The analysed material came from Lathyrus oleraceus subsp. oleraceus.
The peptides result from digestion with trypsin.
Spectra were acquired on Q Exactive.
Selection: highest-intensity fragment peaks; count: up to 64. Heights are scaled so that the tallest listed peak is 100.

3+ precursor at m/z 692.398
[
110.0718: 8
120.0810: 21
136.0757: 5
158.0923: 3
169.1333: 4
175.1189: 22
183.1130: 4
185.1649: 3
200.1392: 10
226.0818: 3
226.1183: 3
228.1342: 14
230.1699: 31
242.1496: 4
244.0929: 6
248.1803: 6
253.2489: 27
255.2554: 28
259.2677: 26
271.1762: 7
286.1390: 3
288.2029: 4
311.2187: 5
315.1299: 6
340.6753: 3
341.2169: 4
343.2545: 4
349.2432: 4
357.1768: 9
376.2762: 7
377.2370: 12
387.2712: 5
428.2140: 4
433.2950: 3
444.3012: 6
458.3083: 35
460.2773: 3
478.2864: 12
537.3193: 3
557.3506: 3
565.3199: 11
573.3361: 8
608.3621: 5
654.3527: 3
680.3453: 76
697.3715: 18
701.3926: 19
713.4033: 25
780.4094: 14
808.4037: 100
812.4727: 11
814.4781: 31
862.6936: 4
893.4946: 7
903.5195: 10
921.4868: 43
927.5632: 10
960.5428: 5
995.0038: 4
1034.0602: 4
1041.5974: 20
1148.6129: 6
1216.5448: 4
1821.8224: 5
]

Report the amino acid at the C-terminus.
R, arginine.

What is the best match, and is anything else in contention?
[TMT6plex]-FTSDQLINILQDAVIR - 99%

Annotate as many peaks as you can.
120.0810 is Imm-F, 158.0923 is y1-NH3, 175.1189 is y1, 200.1392 is internal-IN-CO, 228.1342 is internal-IN, 230.1699 is intact tag, 242.1496 is internal-QL, 244.0929 is internal-DQ, 271.1762 is y2-NH3, 286.1390 is internal-DAV, 288.2029 is y2, 315.1299 is internal-QDA, 341.2169 is internal-LIN, 349.2432 is a1, 357.1768 is internal-DQL, 377.2370 is b1, 387.2712 is y3, 428.2140 is internal-LQDA, 458.3083 is y4, 460.2773 is b2-H2O, 478.2864 is b2, 537.3193 is a3, 565.3199 is b3, 573.3361 is y5, 680.3453 is b4, 701.3926 is y6, 780.4094 is a5, 808.4037 is b5, 814.4781 is y7, 893.4946 is a6, 921.4868 is b6, 927.5632 is y8, 1041.5974 is y9, 1148.6129 is b8